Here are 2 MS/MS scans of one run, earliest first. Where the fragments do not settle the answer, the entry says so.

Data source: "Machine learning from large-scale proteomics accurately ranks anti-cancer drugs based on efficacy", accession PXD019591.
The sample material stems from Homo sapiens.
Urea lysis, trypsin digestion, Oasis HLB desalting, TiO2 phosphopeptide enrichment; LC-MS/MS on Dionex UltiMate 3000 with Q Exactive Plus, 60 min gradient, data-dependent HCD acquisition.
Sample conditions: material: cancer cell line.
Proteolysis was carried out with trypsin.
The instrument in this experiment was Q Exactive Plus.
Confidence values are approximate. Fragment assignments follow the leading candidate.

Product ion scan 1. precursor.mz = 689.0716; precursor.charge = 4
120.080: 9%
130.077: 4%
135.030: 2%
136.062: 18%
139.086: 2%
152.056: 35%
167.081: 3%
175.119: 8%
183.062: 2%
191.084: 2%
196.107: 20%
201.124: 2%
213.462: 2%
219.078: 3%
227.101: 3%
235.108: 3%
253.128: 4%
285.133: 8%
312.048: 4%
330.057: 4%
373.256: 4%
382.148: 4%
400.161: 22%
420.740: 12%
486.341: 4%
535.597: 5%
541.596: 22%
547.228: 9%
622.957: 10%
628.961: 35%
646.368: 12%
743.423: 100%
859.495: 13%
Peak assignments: y6 (743.42), b3 (400.16), y5 (646.37), y7^2+ (420.74), b4 (547.23), imm F (120.08), internal FH (285.13), y1 (175.12), y4 (486.34), b3-H2O (382.15), y3 (373.26), a2 (235.11)
Candidates:
- DFHFVYRPLDGGGGGGGGS[Phospho]PPC[Carbamidomethyl]LVVR, leaning, 80%
- DFHFVY[Phospho]RPLDGGGGGGGGSPPC[Carbamidomethyl]LVVR, doubtful, 10%
Too few site-determining ions to place the modification firmly.
Source protein: Ras and Rab interactor 3 (RIN3, Q8TB24)

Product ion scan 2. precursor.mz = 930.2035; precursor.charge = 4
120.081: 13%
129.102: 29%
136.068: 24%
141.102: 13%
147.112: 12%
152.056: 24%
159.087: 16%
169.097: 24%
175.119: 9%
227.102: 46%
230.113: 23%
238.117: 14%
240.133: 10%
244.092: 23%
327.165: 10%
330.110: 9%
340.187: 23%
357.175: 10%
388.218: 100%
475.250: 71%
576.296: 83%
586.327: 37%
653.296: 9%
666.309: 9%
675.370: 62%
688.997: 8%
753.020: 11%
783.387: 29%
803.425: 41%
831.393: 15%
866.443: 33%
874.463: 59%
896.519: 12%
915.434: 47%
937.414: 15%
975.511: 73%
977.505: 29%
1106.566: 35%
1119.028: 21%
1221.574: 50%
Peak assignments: y4 (388.22), y6 (576.30), y10 (975.51), y5 (475.25), y7 (675.37), y9 (874.46), y12 (1221.57), b17^2+ (915.43), internal PE (227.10), y8 (803.43), b17-H3PO4^2+ (866.44), y1-H2O (129.10), b2 (169.10), internal IPE (340.19), internal QD (244.09), b3-H3PO4 (238.12), a2 (141.10), y1 (147.11), internal IQD (357.18), y13-H2O^2+ (666.31)
Candidates:
- APS[Phospho]VANVGSHC[Carbamidomethyl]DLSLKIPEISIQDMTAQVTSPSGK, tentative, 40%
- APSVANVGS[Phospho]HC[Carbamidomethyl]DLSLKIPEISIQDMTAQVTSPSGK, doubtful, 25%
- APSVANVGSHC[Carbamidomethyl]DLS[Phospho]LKIPEISIQDMTAQVTSPSGK, doubtful, 20%
Too few site-determining ions to place the modification firmly.
Source protein: Filamin-A (FLNA, P21333)